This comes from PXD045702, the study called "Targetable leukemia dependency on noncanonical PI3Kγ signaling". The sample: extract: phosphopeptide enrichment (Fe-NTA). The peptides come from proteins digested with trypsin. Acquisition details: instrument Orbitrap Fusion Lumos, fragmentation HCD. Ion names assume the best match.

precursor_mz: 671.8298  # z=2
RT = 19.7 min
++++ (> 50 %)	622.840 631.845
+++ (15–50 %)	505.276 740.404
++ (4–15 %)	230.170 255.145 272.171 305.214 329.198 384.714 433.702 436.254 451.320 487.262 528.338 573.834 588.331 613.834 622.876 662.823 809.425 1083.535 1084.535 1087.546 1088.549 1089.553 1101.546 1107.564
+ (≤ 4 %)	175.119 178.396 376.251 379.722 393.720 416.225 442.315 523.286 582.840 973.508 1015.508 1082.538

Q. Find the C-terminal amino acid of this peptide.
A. The residue is arginine (R).

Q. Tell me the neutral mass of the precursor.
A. First m/z − 1.00728, then × 2: 1341.645 Da.

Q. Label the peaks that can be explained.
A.
m/z 175.12: y1
m/z 255.15: y2-17
m/z 272.17: y2
m/z 305.21: intact tag
m/z 416.23: y4
m/z 436.25: b1
m/z 487.26: y5
m/z 505.28: b2-98
m/z 622.84: parent-98^2
m/z 662.82: parent-18^2
m/z 740.40: y8
m/z 809.43: y9-98
m/z 973.51: b8-98

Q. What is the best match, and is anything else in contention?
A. [TMTpro]-MS[Phospho]PGVAGSPR (prob. 99%)

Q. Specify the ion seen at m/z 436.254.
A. m/z 436.254 is assigned as b1, that is, the first residue (M), charge 1+.

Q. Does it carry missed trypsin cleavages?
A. No, none.

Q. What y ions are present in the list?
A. y1, y2, y4, y5 and y8.

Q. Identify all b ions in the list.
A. b1.